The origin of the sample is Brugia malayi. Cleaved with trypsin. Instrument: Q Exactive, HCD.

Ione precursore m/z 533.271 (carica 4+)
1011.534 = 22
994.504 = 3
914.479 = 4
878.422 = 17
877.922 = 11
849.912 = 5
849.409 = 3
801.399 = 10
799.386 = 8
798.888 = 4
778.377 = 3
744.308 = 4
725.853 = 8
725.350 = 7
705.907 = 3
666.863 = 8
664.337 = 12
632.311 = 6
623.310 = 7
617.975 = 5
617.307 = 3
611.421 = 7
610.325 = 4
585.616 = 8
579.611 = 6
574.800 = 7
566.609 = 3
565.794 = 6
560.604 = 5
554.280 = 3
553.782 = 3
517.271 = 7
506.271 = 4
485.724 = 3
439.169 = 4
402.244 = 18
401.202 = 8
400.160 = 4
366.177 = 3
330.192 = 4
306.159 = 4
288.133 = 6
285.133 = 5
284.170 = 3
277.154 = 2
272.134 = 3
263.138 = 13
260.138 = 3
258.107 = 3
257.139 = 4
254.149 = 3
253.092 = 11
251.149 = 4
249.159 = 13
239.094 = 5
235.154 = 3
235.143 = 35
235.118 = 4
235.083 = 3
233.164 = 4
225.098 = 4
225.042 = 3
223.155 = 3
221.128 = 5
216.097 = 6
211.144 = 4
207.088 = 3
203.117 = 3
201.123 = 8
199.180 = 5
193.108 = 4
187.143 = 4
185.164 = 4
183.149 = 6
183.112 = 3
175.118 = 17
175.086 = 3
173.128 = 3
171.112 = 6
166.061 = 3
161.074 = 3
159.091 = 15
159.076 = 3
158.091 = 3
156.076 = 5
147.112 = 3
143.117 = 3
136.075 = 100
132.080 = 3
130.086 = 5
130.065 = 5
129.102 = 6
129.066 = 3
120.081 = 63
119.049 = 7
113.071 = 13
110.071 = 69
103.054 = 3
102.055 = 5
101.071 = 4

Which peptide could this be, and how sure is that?
1) VYIGTFWDHPLHFDINR	almost certain, 99%

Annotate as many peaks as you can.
{"y1": 175.118, "y3": 402.244, "y4": 517.271, "y5": 664.337, "y6": 801.399, "y6(2+)": 401.202, "y7": 914.479, "y8": 1011.534, "y8(2+)": 506.271, "y9(2+)": 574.800, "y10(2+)": 632.311, "y11(2+)": 725.350, "y12(2+)": 798.888, "y13(2+)": 849.409, "y13(3+)": 566.609, "y14(2+)": 877.922, "y14(3+)": 585.616, "y15(3+)": 623.310, "b2": 263.138, "y1-NH3": 158.091, "y2-NH3": 272.134, "y8-NH3": 994.504, "y9-H2O(2+)": 565.794, "a2": 235.143, "int IG-CO": 143.117, "int GT": 159.076, "int IG": 171.112, "int PL-CO": 183.149, "int PL": 211.144, "int LH-CO": 223.155, "int DH-CO": 225.098, "int HP": 235.118, "int YI-CO": 249.159, "int LH": 251.149, "int DH": 253.092, "int HF-CO": 257.139, "int YI": 277.154, "int HF": 285.133, "int HFD": 400.160, "int WDH": 439.169, "imm H": 110.071, "imm F": 120.081, "imm Y": 136.075, "imm W": 159.091, "y11(2+) 13C": 725.853, "y13(2+) 13C": 849.912, "y14(2+) 13C": 878.422}

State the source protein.
BMA-RME-1, isoform b (Bma-rme-1, A0A1I9G8A8), residues 261 to 277.